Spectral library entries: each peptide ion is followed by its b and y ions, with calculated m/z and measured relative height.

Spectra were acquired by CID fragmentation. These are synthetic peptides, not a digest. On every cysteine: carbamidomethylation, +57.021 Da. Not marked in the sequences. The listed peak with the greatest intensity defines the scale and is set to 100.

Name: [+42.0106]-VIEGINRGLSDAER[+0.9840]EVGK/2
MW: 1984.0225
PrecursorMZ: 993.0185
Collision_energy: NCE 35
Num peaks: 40
303.203 15 y3+
384.213 5 b3+
432.245 65 y4+
441.234 4 b4+
496.238 2 y9++
497.788 2 b9++
541.304 2 b10++
554.318 13 b5+
581.291 3 y11++
589.330 17 y5+
598.817 2 b11++
659.341 2 y12++
668.361 3 b6+
698.857 6 b13++
716.363 10 y13++
718.373 12 y6+
777.400 2 b14++
789.410 34 y7+
801.416 15 y15++
824.462 18 b7+
841.921 18 b15++
881.484 9 b8+
891.455 6 b16++
904.437 20 y8+
919.966 28 b17++
922.479 15 y17++
994.568 4 b9+
1081.600 23 b10+
1104.553 10 y10+
1161.575 15 y11+
1196.627 100 b11+
1267.664 17 b12+
1317.676 1 y12+
1396.707 47 b13+
1431.719 4 y13+
1553.792 7 b14+
1601.824 3 y15+
1682.834 10 b15+
1781.903 7 b16+
1838.924 10 b17+

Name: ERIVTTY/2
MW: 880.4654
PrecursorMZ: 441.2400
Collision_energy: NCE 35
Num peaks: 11
182.081 74 y1+
283.129 40 y2+
286.151 3 b2+
350.703 5 b6++
384.177 38 y3+
399.235 3 b3+
483.245 3 y4+
498.303 53 b4+
596.329 5 y5+
599.351 33 b5+
700.399 100 b6+

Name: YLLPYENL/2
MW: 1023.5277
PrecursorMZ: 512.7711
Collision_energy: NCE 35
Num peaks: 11
246.145 20 y2+
277.155 36 b2+
375.187 9 y3+
390.239 95 b3+
487.292 9 b4+
538.251 7 y4+
635.304 100 y5+
650.355 10 b5+
748.388 8 y6+
779.397 54 b6+
893.440 33 b7+

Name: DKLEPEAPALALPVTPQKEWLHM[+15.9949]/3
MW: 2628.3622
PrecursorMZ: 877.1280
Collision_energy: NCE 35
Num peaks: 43
303.112 1 y2+
357.213 3 b3+
486.256 10 b4+
532.785 2 b10++
542.766 3 y8++
568.303 4 b11++
583.309 2 b5+
593.290 3 y9++
602.276 2 y4+
624.845 3 b12++
673.372 2 b13++
691.350 14 y11++
712.351 3 b6+
722.906 3 b14++
731.318 3 y5+
747.892 2 y12++
773.430 3 b15++
783.388 6 b7+
821.956 8 b16++
839.953 9 y14++
859.413 12 y6+
923.998 11 y16++
951.478 3 b9+
959.516 8 y17++
987.472 2 y7+
1014.554 7 b19++
1024.038 4 y18++
1064.562 8 b10+
1072.564 100 y19++
1084.524 10 y8+
1107.594 2 b20++
1135.599 8 b11+
1137.085 13 y20++
1164.136 3 b21++
1185.572 5 y9+
1193.627 18 y21++
1232.665 3 b22++
1248.683 14 b12+
1284.641 2 y10+
1345.736 1 b13+
1381.693 14 y11+
1494.777 1 y12+
1565.814 1 y13+

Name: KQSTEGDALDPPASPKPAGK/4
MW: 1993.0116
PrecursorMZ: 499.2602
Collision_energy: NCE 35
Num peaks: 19
228.806 2 y7+++
317.187 8 y10+++
355.529 5 y11+++
373.669 3 b7++
393.224 15 y12+++
409.188 16 b8++
416.903 9 y13+++
426.751 2 y9++
455.245 3 y14+++
465.730 34 b9++
474.253 5 y15+++
475.277 100 y10++
523.243 31 b10++
532.790 89 y11++
574.283 3 b5+
589.332 16 y12++
624.851 3 y13++
746.332 4 b7+
817.369 12 b8+

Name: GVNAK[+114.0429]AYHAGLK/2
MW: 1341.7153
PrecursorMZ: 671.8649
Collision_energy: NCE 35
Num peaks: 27
260.197 3 y2+
271.140 10 b3+
317.218 8 y3+
328.180 3 b6++
342.177 9 b4+
380.211 1 y7++
388.255 21 y4+
478.241 2 b8++
501.280 15 y8++
525.314 24 y5+
536.799 28 y9++
542.270 12 b10++
584.315 21 b5+
593.820 100 y10++
598.812 24 b11++
643.354 23 y11++
655.352 37 b6+
688.378 24 y6+
759.415 48 y7+
818.416 11 b7+
955.474 21 b8+
1001.553 22 y8+
1026.512 15 b9+
1072.590 7 y9+
1083.533 4 b10+
1186.633 2 y10+
1196.617 11 b11+

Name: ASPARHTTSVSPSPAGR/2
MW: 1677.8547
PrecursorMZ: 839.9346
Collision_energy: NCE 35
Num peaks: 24
400.230 6 y4+
483.267 26 b5+
487.262 10 y5+
584.315 39 y6+
620.326 10 b6+
671.347 39 y7+
676.855 10 y13++
688.849 6 b14++
721.374 6 b7+
724.368 16 b15++
752.879 100 b16++
760.900 48 y15++
770.416 35 y8+
804.416 6 y16++
822.422 42 b8+
857.448 35 y9+
909.454 6 b9+
958.495 29 y10+
1008.522 6 b10+
1059.543 39 y11+
1095.554 13 b11+
1196.602 87 y12+
1279.639 16 b13+
1504.750 10 b16+

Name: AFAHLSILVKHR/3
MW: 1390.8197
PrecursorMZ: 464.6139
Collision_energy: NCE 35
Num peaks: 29
156.593 1 y2++
175.119 10 y1+
219.113 14 b2+
220.640 3 y3++
270.650 4 b5++
290.150 3 b3+
312.178 18 y2+
314.166 3 b6++
326.716 7 y5++
370.708 6 b7++
383.258 5 y6++
427.209 23 b4+
440.273 24 y3+
483.316 32 y8++
539.341 16 y4+
540.293 11 b5+
540.832 4 b10++
551.846 41 y9++
587.364 100 y10++
609.361 5 b11++
627.325 3 b6+
652.425 8 y5+
660.899 8 y11++
740.409 6 b7+
765.509 2 y6+
852.541 6 y7+
853.493 10 b8+
952.561 4 b9+
965.625 2 y8+

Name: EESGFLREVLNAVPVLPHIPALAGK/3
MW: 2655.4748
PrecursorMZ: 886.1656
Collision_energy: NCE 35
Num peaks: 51
403.748 3 y8++
452.274 7 y9++
508.816 3 y10++
524.259 1 b9++
550.214 3 b5+
556.345 14 y6+
580.801 2 b10++
606.877 39 y12++
637.822 4 b11++
656.411 4 y13++
663.298 2 b6+
669.429 4 y7+
673.341 22 b12++
722.875 13 b13++
748.951 3 y15++
771.402 5 b14++
805.493 3 y16++
806.488 4 y8+
819.400 6 b7+
820.936 5 b15++
855.027 5 y17++
877.478 6 b16++
903.541 36 y9+
926.004 2 b17++
948.442 4 b8+
994.534 3 b18++
997.599 1 y19++
1016.625 7 y10+
1047.510 6 b9+
1051.076 8 b19++
1054.141 2 y20++
1099.602 4 b20++
1115.693 5 y11+
1127.675 2 y21++
1135.121 3 b21++
1156.186 1 y22++
1160.595 3 b10+
1191.663 6 b22++
1199.702 4 y23++
1212.746 100 y12+
1227.181 2 b23++
1255.692 3 b24++
1264.223 2 y24++
1274.638 1 b11+
1311.815 3 y13+
1345.675 6 b12+
1382.852 1 y14+
1444.743 39 b13+
1496.895 1 y15+
1640.864 2 b15+
1753.948 4 b16+

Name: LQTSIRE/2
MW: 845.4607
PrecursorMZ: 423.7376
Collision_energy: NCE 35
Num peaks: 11
148.060 1 y1+
242.150 46 b2+
304.162 3 y2+
343.198 8 b3+
350.211 6 b6++
367.196 6 y6++
417.246 3 y3+
504.278 14 y4+
605.325 100 y5+
699.415 3 b6+
733.384 2 y6+

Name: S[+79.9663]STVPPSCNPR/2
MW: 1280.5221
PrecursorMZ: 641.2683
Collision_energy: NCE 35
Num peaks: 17
272.172 3 y2+
356.085 7 b3+
386.215 2 y3+
414.195 51 y7++
455.154 30 b4+
514.253 1 y9++
546.245 5 y4+
552.207 3 b5+
557.769 5 y10++
633.277 37 y5+
649.259 1 b6+
730.330 4 y6+
736.291 2 b7+
827.383 100 y7+
896.322 1 b8+
926.451 9 y8+
1107.418 3 b10+